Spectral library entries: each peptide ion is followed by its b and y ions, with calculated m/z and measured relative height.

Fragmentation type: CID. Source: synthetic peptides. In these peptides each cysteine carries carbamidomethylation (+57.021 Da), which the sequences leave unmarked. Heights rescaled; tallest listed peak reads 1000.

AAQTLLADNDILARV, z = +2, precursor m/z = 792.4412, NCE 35
271.140:10 b(3)
274.187:130 y(2)
345.224:180 y(3)
372.188:20 b(4)
458.309:360 y(4)
485.272:170 b(5)
571.393:90 y(5)
598.356:230 b(6)
669.393:190 b(7)
686.420:70 y(6)
721.404:50 y(13)^2
733.902:1000 b(14)^2
800.462:120 y(7)
898.463:50 b(9)
915.489:460 y(8)
986.527:680 y(9)
1013.490:80 b(10)
1099.611:660 y(10)
1126.574:330 b(11)
1212.695:60 y(11)
1239.658:260 b(12)
1310.695:260 b(13)
1313.742:50 y(12)

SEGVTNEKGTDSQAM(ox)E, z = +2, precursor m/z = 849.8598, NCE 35
274.103:20 b(3)
295.096:260 y(2)
366.133:300 y(3)
373.172:30 b(4)
474.219:160 b(5)
494.192:80 y(4)
581.224:200 y(5)
588.262:30 b(6)
603.268:10 b(12)^2
613.254:30 y(11)^2
663.778:20 y(12)^2
667.297:20 b(13)^2
696.250:40 y(6)
702.815:170 b(14)^2
717.305:70 b(7)
741.822:20 y(14)^2
776.333:610 b(15)^2
797.298:20 y(7)
902.421:20 b(9)
982.415:30 y(9)
1003.469:60 b(10)
1111.457:20 y(10)
1118.496:430 b(11)
1205.528:170 b(12)
1225.500:1000 y(11)
1333.587:450 b(13)
1404.624:550 b(14)

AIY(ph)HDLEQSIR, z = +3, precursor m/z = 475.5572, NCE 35
175.119:150 y(1)
185.128:110 b(2)
188.121:20 y(3)^2
252.150:70 y(4)^2
283.112:30 b(4)^2
288.203:100 y(2)
316.672:100 y(5)^2
340.626:140 b(5)^2
373.214:60 y(6)^2
375.235:530 y(3)
397.168:180 b(6)^2
428.158:70 b(3)
430.727:80 y(7)^2
461.689:660 b(7)^2
499.257:30 y(8)^2
503.294:760 y(4)
525.718:210 b(8)^2
565.217:280 b(4)
569.234:60 b(9)^2
620.772:1000 y(9)^2
625.776:50 b(10)^2
632.336:350 y(5)
677.314:140 y(10)^2
680.244:210 b(5)
745.420:40 y(6)
793.328:140 b(6)
860.447:20 y(7)
922.371:90 b(7)